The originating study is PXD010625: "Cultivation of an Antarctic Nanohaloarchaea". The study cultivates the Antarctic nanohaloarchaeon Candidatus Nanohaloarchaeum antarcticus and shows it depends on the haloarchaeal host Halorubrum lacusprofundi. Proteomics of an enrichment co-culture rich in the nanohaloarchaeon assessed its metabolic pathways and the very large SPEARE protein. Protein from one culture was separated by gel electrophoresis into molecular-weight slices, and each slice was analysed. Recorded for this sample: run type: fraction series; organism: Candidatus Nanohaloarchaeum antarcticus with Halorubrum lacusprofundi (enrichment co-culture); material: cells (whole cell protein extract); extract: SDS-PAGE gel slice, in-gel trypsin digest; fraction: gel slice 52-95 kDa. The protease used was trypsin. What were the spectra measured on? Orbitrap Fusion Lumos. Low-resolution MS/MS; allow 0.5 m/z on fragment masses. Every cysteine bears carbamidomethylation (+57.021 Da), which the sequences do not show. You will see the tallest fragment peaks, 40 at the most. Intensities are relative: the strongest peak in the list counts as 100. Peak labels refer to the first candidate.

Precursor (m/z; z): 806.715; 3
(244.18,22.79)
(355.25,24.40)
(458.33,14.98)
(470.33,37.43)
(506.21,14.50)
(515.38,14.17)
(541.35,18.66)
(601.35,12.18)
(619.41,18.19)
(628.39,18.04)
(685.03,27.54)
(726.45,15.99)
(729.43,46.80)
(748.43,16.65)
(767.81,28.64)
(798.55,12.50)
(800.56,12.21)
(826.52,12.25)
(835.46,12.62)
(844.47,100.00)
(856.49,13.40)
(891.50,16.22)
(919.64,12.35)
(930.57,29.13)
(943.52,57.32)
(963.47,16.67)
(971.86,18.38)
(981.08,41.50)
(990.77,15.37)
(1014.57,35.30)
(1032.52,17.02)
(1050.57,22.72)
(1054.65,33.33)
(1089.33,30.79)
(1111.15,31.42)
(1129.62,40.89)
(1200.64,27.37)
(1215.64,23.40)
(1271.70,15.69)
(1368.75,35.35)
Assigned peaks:
y8: 844.47
y9: 943.52
y7: 729.43
y11: 1129.62
y4: 470.33
y14: 1368.75
y10: 1014.57
b20-H2O++: 930.57
y14++: 685.03
y12: 1200.64
y3-H2O: 355.25
y2: 244.18
b11: 1050.57
y5: 541.35
b6: 619.41
y6: 628.39
b11-H2O: 1032.52
b10: 963.47
b7: 748.43
y19-H2O++: 891.50
y13: 1271.70
b5: 506.21
b8: 835.46
y8-H2O: 826.52
Best match: AYAEALESGASPAADAVDTSAPEPK, secure
PTMs: none | Monoisotopic mass: 2417.1234 Da | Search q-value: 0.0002